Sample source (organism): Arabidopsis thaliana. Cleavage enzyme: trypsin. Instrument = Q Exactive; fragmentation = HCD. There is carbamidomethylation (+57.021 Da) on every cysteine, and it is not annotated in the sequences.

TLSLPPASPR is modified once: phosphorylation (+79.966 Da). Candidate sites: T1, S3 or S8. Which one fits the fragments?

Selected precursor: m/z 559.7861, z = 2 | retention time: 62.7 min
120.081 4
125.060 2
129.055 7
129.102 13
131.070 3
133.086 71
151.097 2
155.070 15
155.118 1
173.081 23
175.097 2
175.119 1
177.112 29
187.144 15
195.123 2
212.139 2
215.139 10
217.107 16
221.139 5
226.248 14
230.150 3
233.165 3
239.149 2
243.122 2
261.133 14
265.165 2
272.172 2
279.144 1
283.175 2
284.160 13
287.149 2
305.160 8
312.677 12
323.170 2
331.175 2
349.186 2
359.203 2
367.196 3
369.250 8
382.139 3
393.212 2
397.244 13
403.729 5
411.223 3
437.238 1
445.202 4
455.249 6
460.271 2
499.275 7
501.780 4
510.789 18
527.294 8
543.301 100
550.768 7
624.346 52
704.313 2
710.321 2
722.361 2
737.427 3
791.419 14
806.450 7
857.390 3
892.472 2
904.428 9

Placement on S3 fits b2 at 215.139 and y8 at 904.428; placement on T1 does not. The ion evidence from y6^2 at 312.677, y5 at 527.294 and y6 at 624.346 matches a modified S3 and not a modification on S8. The site is S3, and the peptide is written TLS(ph)LPPASPR.

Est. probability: 99%
Peak identities: 175.119 y1, 187.144 a2, 215.139 b2, 272.172 y2, 284.160 b3-H3PO4, 312.677 y6^2, 359.203 y3, 382.139 b3, 397.244 b4-H3PO4, 403.729 y8-H3PO4^2, 460.271 y9-H3PO4^2, 527.294 y5, 624.346 y6, 737.427 y7, 806.450 y8-H3PO4, 904.428 y8